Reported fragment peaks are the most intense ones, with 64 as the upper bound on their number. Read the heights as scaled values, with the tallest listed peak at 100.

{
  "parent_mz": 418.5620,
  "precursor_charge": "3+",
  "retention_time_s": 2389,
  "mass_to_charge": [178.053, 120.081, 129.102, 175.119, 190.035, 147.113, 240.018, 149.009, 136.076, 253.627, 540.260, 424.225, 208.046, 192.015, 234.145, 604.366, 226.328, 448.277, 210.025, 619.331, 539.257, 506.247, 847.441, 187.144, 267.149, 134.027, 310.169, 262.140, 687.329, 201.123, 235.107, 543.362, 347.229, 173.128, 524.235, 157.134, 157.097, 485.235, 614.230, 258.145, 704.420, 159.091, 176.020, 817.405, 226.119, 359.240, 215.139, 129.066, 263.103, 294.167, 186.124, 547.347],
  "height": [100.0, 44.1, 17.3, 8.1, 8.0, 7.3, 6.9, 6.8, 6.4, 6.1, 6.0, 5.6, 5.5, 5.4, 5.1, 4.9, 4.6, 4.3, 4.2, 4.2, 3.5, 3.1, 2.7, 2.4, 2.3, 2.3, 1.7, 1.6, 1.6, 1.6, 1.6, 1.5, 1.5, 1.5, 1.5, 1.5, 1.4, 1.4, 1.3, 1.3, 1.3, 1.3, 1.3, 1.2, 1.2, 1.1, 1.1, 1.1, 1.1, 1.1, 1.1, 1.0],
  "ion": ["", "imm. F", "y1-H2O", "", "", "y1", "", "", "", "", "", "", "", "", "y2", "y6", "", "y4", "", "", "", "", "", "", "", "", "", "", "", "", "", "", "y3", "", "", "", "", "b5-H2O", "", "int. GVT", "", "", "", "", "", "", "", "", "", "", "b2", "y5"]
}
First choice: GKDTTFGVTLSK 0.99
Mods: none; Elemental formula: C55H92N14O19; Calculated mass: 1252.6663 Da; Precursor mass error: -1.7 ppm; Cleavages seen: 7 of 11

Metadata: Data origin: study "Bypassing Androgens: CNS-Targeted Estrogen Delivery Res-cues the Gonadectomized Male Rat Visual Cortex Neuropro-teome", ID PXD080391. Taxon: Rattus norvegicus. Sample details: strain: Brown Norway; material: visual cortex; treatment: orchiectomy. Enzymatic digestion was performed using trypsin. Instrument used: Orbitrap Exploris 480.